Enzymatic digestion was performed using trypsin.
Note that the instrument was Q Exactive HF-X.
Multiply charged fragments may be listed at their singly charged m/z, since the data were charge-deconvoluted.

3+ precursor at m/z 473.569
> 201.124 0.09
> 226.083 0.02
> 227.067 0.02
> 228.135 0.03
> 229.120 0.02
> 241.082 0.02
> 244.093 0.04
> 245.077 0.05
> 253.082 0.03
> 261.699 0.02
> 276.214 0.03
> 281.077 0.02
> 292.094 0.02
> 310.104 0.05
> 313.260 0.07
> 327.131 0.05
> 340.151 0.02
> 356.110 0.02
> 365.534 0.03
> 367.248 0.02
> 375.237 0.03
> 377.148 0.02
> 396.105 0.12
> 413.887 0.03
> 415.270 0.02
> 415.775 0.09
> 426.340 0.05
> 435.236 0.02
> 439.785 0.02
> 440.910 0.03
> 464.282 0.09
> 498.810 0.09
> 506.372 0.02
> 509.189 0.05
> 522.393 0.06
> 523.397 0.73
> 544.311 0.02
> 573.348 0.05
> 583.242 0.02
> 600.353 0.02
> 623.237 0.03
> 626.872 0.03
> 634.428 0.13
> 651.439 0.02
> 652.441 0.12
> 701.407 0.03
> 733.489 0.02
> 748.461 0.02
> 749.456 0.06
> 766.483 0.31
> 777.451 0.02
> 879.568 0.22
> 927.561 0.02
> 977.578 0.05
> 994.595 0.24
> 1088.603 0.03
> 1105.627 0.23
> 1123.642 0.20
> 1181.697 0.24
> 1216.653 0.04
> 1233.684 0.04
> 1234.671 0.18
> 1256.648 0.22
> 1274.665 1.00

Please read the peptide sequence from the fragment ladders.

Converting the precursor at m/z 473.569 (3+) to neutral mass gives 1417.685 Da.

y series | from C-terminus | start H2O + H+ (19.018):
y? 313.260: +294.242 = a gap that this step does not resolve
y? 426.340: +113.080 = L/I
y? 523.397: +97.057 = P
y? 652.441: +129.044 = E
y? 766.483: +114.042 = N
y? 879.568: +113.085 = L/I
y? 994.595: +115.027 = D
y? 1123.642: +129.047 = E
MH+ exceeds the last y ion by 295.05, corresponding to a gap that this step does not resolve

Reading, N- to C-terminus: {295.05}EDLNEPL{294.242} (unresolved stretches are given as masses). L is written for L/I.

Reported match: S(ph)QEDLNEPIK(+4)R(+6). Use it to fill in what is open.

295.05 Da is S(ph)Q, whose residues add up to 295.057.
294.242 Da is K(+4)R(+6), whose residues add up to 294.241.
The peptide's calculated mass is 1417.685 Da.

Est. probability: 0.99
Ions assigned: [(201.124, "internal-DL-CO"), (226.083, "internal-NE-H2O"), (227.067, "internal-ED-H2O"), (228.135, "internal-LN"), (229.120, "internal-DL"), (244.093, "internal-NE"), (245.077, "internal-ED"), (313.260, "y2"), (327.131, "b3-H3PO4"), (426.340, "y3"), (440.910, "precursor-H3PO4^3"), (506.372, "y4-NH3"), (523.397, "y4"), (634.428, "y5-H2O"), (652.441, "y5"), (749.456, "y6-NH3"), (766.483, "y6"), (879.568, "y7"), (994.595, "y8"), (1105.627, "y9-H2O"), (1123.642, "y9"), (1233.684, "y10-H2O"), (1234.671, "y10-NH3")]